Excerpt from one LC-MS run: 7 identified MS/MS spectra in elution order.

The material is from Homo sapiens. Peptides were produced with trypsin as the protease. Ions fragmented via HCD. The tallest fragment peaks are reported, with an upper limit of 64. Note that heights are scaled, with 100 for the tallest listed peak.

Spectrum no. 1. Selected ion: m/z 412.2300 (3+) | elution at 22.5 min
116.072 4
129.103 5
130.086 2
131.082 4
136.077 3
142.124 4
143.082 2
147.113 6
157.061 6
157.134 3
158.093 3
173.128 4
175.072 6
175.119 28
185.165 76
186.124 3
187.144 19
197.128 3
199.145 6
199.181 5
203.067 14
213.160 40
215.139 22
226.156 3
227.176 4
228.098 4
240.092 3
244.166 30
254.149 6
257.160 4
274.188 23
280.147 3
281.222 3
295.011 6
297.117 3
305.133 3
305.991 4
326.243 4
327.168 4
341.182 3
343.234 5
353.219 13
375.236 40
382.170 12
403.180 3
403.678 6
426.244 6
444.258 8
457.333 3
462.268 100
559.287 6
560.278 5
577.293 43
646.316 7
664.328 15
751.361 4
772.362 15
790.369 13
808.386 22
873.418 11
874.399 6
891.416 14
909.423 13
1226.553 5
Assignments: 157.061 -> int SS-H2O, 158.093 -> y1-NH3, 175.072 -> int SS, 175.119 -> y1, 185.165 -> a2, 187.144 -> int IT-CO, 197.128 -> int IT-H2O, 199.181 -> int II-CO, 203.067 -> int SD, 213.160 -> b2, 215.139 -> int IT, 227.176 -> int II, 257.160 -> y2-NH3, 274.188 -> y2, 280.147 -> y5-H2O++, 326.243 -> b3, 375.236 -> y3, 403.180 -> int DSTV, 444.258 -> y4-H2O, 462.268 -> y4, 559.287 -> y5-H2O, 577.293 -> y5, 646.316 -> y6-H2O, 664.328 -> y6, 751.361 -> y7, 790.369 -> y8-H2O, 808.386 -> y8, 891.416 -> y9-H2O, 909.423 -> y9
Candidate: VIITGSSDSTVR (0.90)

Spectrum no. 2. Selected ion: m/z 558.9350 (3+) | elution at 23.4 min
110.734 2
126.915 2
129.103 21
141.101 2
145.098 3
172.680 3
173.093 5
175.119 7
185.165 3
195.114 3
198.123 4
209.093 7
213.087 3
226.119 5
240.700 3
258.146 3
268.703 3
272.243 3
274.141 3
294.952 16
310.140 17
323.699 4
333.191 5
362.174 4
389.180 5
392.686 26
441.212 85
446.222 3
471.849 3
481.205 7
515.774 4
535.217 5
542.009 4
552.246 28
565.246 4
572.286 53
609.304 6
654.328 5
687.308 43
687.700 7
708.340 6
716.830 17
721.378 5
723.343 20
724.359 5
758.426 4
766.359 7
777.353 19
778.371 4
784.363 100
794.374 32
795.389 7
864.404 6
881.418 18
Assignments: 175.119 -> y1, 195.114 -> int PP, 213.087 -> int PD, 226.119 -> b2-NH3, 310.140 -> int PPD, 362.174 -> b7++, 389.180 -> b8-NH3++, 392.686 -> y6++, 441.212 -> y7++, 446.222 -> b9++, 481.205 -> int PPDGN, 552.246 -> int PPDGNA, 572.286 -> y4, 609.304 -> b6, 687.308 -> y5, 716.830 -> y13++, 723.343 -> b7, 766.359 -> y6-H2O, 777.353 -> b8-NH3, 784.363 -> y6, 794.374 -> b8, 881.418 -> y7
Candidate: NKPPDGNAPPN(+0.98)SFYR (0.99)

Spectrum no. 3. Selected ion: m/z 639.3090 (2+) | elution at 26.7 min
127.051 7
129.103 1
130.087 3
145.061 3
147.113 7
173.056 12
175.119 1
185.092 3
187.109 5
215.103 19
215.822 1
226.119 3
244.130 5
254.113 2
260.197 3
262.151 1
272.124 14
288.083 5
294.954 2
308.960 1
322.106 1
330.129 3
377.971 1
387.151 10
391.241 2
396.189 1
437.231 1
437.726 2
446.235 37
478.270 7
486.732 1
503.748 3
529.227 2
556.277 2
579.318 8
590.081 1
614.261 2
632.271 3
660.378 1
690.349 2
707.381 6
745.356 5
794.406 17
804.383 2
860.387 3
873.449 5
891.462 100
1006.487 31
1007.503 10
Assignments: 129.103 -> y1-H2O, 130.087 -> y1-NH3, 145.061 -> a2, 147.113 -> y1, 173.056 -> b2, 185.092 -> int PS, 187.109 -> int DV-CO, 215.103 -> int DV, 244.130 -> a3, 254.113 -> b3-H2O, 260.197 -> y2, 272.124 -> b3, 330.129 -> int DVD, 387.151 -> b4, 391.241 -> y3, 437.231 -> y8-H2O++, 446.235 -> y8++, 478.270 -> y4, 503.748 -> y9++, 579.318 -> y5, 632.271 -> int PSQTSM, 690.349 -> y6-NH3, 707.381 -> y6, 794.406 -> y7, 873.449 -> y8-H2O, 891.462 -> y8, 1006.487 -> y9
Candidate: GDVDPSQTSMLK (0.99)

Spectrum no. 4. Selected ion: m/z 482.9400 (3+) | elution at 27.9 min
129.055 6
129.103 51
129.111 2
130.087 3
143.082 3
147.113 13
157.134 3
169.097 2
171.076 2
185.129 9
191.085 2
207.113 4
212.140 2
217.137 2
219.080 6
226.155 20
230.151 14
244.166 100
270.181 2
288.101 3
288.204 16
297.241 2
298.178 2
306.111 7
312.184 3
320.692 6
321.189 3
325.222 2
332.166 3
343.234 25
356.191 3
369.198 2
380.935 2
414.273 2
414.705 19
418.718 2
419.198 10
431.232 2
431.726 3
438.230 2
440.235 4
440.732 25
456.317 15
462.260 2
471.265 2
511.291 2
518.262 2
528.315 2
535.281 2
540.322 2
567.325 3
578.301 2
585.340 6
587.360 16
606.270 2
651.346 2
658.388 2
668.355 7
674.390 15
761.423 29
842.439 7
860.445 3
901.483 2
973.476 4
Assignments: 129.103 -> y1-H2O, 130.087 -> y1-NH3, 147.113 -> y1, 157.134 -> int LA-CO, 185.129 -> int LA, 191.085 -> int SM-CO, 212.140 -> b2-H2O, 219.080 -> int SM, 226.155 -> y2-H2O, 230.151 -> b2, 244.166 -> y2, 288.101 -> int SSM-H2O, 306.111 -> int SSM, 325.222 -> b3-H2O, 332.166 -> int SMI, 343.234 -> b3, 356.191 -> int LANG, 414.273 -> b4, 419.198 -> int SSMI, 431.232 -> int SMIV, 456.317 -> y4, 511.291 -> b5-NH3, 528.315 -> b5, 567.325 -> b6-H2O, 585.340 -> b6, 587.360 -> y5, 674.390 -> y6, 761.423 -> y7, 842.439 -> b9-H2O, 860.445 -> b9, 901.483 -> y9-H2O, 973.476 -> b10-H2O
Candidate: TKLANGTSSMIVPK (0.99)

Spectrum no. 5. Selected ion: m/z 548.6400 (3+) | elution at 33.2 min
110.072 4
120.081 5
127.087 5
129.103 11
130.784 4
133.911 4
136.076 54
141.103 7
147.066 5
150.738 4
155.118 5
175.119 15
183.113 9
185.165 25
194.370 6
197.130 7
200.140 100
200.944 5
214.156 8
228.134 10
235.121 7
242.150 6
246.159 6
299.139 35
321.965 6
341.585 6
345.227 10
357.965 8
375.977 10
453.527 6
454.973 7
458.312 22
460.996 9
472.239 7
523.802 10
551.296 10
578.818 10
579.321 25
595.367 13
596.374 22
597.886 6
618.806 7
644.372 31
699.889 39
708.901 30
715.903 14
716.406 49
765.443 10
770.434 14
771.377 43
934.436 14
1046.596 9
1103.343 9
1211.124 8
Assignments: 110.072 -> H immonium, 175.119 -> y1, 200.140 -> a2, 214.156 -> int LQ-CO, 228.134 -> b2, 242.150 -> int LQ, 246.159 -> y2, 345.227 -> y3, 458.312 -> y4, 523.802 -> y9++, 578.818 -> y10-H2O++, 579.321 -> y10-NH3++, 595.367 -> y5, 644.372 -> y11++, 699.889 -> b12++, 708.901 -> y12++, 765.443 -> y13++, 1046.596 -> y9
Candidate: NIQ(+0.98)LQNSHIHLVAR (0.95)

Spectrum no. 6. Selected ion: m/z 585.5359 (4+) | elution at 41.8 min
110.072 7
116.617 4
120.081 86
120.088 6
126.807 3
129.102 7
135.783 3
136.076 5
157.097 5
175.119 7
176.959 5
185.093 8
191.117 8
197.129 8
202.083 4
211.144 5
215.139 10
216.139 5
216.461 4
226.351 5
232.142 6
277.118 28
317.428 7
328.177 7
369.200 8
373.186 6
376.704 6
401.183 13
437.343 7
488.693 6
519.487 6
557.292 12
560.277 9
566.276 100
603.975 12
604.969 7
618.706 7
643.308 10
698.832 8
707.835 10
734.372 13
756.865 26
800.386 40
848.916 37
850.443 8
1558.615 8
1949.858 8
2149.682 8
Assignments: 110.072 -> H immonium, 120.081 -> F immonium, 157.097 -> int PS-CO, 175.119 -> y1, 185.093 -> int PS, 211.144 -> int LP, 232.142 -> y2, 277.118 -> int FE, 369.200 -> y3, 373.186 -> a4, 401.183 -> b4, 566.276 -> y15+++, 603.975 -> y16+++, 643.308 -> b6, 698.832 -> y12-NH3++, 734.372 -> y6, 756.865 -> y13++, 800.386 -> y14++, 848.916 -> y15++
Candidate: (-17.03)-QAAFELPSVQEGHVEVEHHGR (0.90)

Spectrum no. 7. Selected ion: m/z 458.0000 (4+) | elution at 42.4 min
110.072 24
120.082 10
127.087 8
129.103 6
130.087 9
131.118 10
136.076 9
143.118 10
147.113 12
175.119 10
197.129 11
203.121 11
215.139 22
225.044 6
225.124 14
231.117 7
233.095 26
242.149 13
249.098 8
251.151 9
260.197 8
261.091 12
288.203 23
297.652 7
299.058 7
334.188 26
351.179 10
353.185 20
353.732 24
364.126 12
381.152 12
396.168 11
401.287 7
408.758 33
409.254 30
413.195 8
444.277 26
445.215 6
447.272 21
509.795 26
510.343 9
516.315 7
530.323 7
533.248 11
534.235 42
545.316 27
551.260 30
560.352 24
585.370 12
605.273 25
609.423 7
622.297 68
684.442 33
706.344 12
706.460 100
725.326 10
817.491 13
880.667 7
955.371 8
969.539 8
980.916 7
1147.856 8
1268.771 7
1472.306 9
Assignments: 110.072 -> H immonium, 129.103 -> y1-H2O, 130.087 -> y1-NH3, 147.113 -> y1, 197.129 -> int PV, 233.095 -> int ME-CO, 242.149 -> int LQ, 249.098 -> b2-NH3, 251.151 -> int HI, 260.197 -> y2, 261.091 -> int ME, 334.188 -> int PVH, 353.732 -> y6++, 364.126 -> b3-NH3, 381.152 -> b3, 409.254 -> y7-NH3++, 445.215 -> int AMEL, 447.272 -> int PVHI, 510.343 -> y4, 530.323 -> y9-NH3++, 533.248 -> b5-H2O, 534.235 -> b5-NH3, 551.260 -> b5, 605.273 -> b6-NH3, 622.297 -> b6, 706.460 -> y6, 817.491 -> y7-NH3
Candidate: QHDLGAMELQPVHIIK (0.90)